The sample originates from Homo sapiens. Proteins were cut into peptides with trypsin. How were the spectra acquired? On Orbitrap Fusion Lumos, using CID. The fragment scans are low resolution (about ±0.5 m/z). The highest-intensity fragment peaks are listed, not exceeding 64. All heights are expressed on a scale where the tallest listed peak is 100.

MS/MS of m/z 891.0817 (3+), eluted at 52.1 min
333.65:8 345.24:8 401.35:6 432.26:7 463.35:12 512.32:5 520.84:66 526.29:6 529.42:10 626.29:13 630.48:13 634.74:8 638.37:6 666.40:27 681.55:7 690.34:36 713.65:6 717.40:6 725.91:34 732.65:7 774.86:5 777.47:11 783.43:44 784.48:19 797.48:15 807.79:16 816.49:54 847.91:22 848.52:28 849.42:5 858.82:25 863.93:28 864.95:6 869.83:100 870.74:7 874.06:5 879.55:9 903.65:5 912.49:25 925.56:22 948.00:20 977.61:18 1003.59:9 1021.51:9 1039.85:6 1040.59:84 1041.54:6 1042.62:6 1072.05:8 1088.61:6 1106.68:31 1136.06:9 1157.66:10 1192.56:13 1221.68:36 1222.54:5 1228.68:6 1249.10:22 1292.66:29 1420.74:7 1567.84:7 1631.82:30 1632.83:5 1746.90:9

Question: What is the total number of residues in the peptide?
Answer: Its length is 21 residues.

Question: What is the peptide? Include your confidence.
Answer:
1. (+229.16)-DSPHMQDPNQADEEAM(+15.99)TQIIR, probability 0.99

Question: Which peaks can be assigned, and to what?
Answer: b(4)^2 333.65, b(1) 345.24, y(3) 401.35, b(2) 432.26, b(6)^2 463.35, b(7)^2 520.84, y(4) 529.42, b(9)^2 626.29, y(5) 630.48, b(4) 666.40, b(10)-H2O^2 681.55, b(10)^2 690.34, b(11)^2 725.91, y(6) 777.47, b(12)^2 783.43, b(5) 797.48, y(14)^2 816.49, b(13)^2 847.91, y(7) 848.52, y(7) 13C 849.42, y(15)^2 874.06, b(14)-H2O^2 903.65, b(14)^2 912.49, b(6) 925.56, b(15)^2 948.00, y(8) 977.61, y(17)^2 1003.59, b(16)^2 1021.51, b(7) 1040.59, b(7) 13C 1041.54, b(17)^2 or y(18)^2 1072.05, y(9)-H2O 1088.61, y(9) 1106.68, b(18)^2 1136.06, b(19)^2 1192.56, y(10) 1221.68, y(10) 13C 1222.54, b(20)^2 1249.10, y(11) 1292.66, y(12) 1420.74, y(14) 1631.82, y(14) 13C 1632.83, y(15) 1746.90

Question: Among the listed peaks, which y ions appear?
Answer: y3, y4, y5, y6, y7, y8, y9, y10, y11, y12, y14, y15 and y17.

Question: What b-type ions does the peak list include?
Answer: b1, b2, b4, b5, b6, b7, b9, b10, b11, b12, b13, b14, b15, b16, b18, b19 and b20.

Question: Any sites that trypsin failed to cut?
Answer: There are none.

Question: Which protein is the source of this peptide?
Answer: Nuclear transcription factor Y subunit alpha (NFYA, P23511), residues 325 to 345.